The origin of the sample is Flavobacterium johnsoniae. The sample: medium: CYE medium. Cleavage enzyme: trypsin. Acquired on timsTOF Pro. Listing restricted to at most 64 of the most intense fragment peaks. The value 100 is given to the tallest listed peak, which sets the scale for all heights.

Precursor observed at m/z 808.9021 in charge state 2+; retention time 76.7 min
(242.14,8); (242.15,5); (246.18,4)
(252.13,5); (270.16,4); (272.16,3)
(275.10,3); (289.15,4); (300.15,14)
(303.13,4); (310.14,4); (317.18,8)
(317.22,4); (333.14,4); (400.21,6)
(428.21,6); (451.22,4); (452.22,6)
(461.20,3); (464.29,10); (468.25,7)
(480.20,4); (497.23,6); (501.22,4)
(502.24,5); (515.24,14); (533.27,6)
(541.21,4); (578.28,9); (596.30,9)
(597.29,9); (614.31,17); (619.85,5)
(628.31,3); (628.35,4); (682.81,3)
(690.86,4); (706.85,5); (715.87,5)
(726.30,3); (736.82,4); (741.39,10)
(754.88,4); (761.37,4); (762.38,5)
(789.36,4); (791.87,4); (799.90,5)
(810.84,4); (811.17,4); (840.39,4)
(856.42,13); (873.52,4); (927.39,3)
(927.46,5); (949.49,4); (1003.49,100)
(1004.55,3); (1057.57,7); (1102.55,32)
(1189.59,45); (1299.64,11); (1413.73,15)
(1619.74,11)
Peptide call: GELQSVFDNYFAVK, probability 99%
PTMs: none; Formula: C75H109N17O23; Mass error: +0.9 ppm; Bonds covered: 10 of 13; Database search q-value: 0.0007; Precursor neutral mass: 1615.790 Da; Order not fixed by the main ion series: G1-E2, N9-Y10, V13-K14
Peak labels: 246.18 y2; 272.16 a3; 300.15 b3; 317.22 y3; 428.21 b4; 464.29 y4; 497.23 b5-H2O; 502.24 y8++; 515.24 b5; 596.30 b6-H2O; 597.29 b6-NH3; 614.31 b6; 706.85 y12-H2O++; 715.87 y12++; 741.39 y6; 799.90 parent-H2O++; 856.42 y7; 1003.49 y8; 1102.55 y9; 1189.59 y10; 1299.64 y11-H2O